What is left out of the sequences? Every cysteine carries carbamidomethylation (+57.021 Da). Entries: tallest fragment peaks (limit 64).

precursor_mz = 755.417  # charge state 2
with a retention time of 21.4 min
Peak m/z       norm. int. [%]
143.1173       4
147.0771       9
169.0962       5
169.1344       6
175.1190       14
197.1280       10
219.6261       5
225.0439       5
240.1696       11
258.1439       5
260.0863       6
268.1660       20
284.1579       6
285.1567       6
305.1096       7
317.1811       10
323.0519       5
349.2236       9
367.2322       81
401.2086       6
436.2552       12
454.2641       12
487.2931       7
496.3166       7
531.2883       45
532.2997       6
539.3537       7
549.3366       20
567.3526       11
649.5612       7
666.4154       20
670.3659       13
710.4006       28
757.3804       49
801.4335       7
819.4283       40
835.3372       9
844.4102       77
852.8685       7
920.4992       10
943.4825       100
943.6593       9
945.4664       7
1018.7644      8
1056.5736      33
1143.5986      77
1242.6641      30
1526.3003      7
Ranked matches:
1. (ac)-KPVSIVSPEPGTTR (confidence 90%)
2. K(ac)PVSIVSPEPGTTR (confidence 10%)
PTMs: acetylation on the N-terminus
Molecular formula: C66H112N18O22
Explained intensity: 74%
Bonds covered: 9 of 13
From protein: 5-taurinomethyluridine-[tRNA] synthase subunit GTPB3, mitochondrial (GTPBP3, Q969Y2)
Position in protein: 272-285
Measured neutral mass: 1508.819 Da
Order taken from the database: P8-E9, P10-T13
Identified fragments for the leading candidate: 143.1173 a1 | 169.1344 internal PV-CO | 175.1190 y1 | 197.1280 internal PV | 240.1696 a2 | 268.1660 b2 | 284.1579 internal PVS | 349.2236 b3-H2O | 367.2322 b3 | 436.2552 b4-H2O | 454.2641 b4 | 531.2883 y5 | 539.3537 a5 | 549.3366 b5-H2O | 567.3526 b5 | 666.4154 b6 | 670.3659 y13(2+) | 757.3804 y7 | 844.4102 y8 | 943.4825 y9 | 1056.5736 y10 | 1143.5986 y11 | 1242.6641 y12

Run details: The sample originates from Homo sapiens. The sample: run type: fraction series; strain: Jurkat; material: cell lysate; extract: ubiquitinated peptides (COFRADIC enrichment); method: Q Exactive. Proteolytic enzyme: trypsin. Fragmentation mode: HCD.